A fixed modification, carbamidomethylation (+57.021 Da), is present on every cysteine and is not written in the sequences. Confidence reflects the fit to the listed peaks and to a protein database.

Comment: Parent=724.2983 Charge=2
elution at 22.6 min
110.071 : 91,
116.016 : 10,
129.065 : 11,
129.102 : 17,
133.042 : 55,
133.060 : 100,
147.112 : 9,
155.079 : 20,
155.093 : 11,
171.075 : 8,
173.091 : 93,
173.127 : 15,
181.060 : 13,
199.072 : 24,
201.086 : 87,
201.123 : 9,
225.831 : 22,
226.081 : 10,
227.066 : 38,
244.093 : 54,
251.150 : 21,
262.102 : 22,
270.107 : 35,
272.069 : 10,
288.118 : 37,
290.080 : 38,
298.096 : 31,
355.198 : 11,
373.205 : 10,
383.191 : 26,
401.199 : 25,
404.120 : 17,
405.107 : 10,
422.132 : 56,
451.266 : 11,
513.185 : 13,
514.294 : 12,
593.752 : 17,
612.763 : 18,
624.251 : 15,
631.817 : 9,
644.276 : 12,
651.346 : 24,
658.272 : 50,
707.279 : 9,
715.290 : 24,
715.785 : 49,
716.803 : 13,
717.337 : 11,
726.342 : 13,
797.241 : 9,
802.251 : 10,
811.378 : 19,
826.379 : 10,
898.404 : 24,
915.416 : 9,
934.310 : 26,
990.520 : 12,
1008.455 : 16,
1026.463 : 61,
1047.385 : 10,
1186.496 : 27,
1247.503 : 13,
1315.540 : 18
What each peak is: 133.060 = y1; 262.102 = y2; 422.132 = y3; 797.241 = y6; 934.310 = y7; 1047.385 = y8; 1247.503 = y10; 624.251 = y10++; 201.086 = b2; 288.118 = b3; 401.199 = b4; 514.294 = b5; 651.346 = b6; 811.378 = b7; 898.404 = b8; 1026.463 = b9; 1186.496 = b10; 593.752 = b10++; 1315.540 = b11; 658.272 = b11++; 244.093 = y2-H2O; 404.120 = y3-H2O; 405.107 = y3-NH3; 270.107 = b3-H2O; 383.191 = b4-H2O; 1008.455 = b9-H2O; 173.091 = a2; 373.205 = a4; 715.290 = prec-H2O++; 715.785 = prec-NH3++; 173.127 = SL-CO internal; 201.123 = SL internal; 251.150 = IH internal; 272.069 = CE-H2O internal; 290.080 = CE internal; 298.096 = HC internal; 451.266 = SLIH internal; 513.185 = HCSQ internal; 110.071 = Imm-H; 133.042 = Imm-C(cam)
Hits:
#1 AESLIHCSQCEN 0.99
Mods: only the fixed ones; Theoretical neutral mass: 1446.5868 Da; Bonds covered: 10 of 11; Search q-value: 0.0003; Taxon: Homo sapiens; Cleavage: one end was not made by the enzyme

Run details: Organism: Homo sapiens. Conditions of this sample: strain: Expi293F; material: purified recombinant PBAF complex bound to acetylated nucleosome; treatment: DSS cross-linking with ADP-BeF3. Digestion was done with trypsin. MS instrument: Q Exactive | fragmentation: HCD.